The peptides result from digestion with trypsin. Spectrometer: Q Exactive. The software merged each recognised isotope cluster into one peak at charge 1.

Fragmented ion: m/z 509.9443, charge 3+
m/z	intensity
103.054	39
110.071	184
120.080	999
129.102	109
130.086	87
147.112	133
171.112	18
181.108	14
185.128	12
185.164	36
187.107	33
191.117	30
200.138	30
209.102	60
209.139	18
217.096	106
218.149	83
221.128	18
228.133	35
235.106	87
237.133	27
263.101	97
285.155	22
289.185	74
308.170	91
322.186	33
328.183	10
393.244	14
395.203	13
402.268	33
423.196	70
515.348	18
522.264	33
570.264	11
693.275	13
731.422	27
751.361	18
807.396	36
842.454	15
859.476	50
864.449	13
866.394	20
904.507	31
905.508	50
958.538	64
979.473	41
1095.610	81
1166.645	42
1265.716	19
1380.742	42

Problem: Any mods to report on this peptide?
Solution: No, there is none to report.

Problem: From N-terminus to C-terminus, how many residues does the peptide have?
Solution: Number of residues: 14.

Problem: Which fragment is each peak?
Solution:
y1: 147.112
y2: 218.149
y3: 289.185
y4: 402.268
y5: 515.348
y7: 731.422
y8: 859.476
y10: 1095.610
y11: 1166.645
y12: 1265.716
y13: 1380.742
b2: 263.101
b5: 570.264
y1-H2O: 129.102
y1-NH3: 130.086
y2-H2O: 200.138
y8-NH3: 842.454
a2: 235.106
internal VA: 171.112
internal AH-CO: 181.108
internal IA: 185.128
internal AH: 209.102
internal HV-CO: 209.139
internal VQ: 228.133
internal HV: 237.133
internal VAH: 308.170
internal DVAH: 423.196
imm(H): 110.071
imm(F): 120.080

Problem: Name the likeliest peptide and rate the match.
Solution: FDVAHVQSEIIAAK
Conf.: secure, 99%

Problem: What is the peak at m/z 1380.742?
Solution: The signal at m/z 1380.742 is annotated y13: the last 13 residues (DVAHVQSEIIAAK), charge 1+.

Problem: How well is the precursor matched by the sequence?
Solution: m/z (calc) = 509.9437; error = +1.2 ppm.

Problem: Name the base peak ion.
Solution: For m/z 120.080, the assignment is imm(F): the immonium ion of phenylalanine.

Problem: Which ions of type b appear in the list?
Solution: b2 and b5.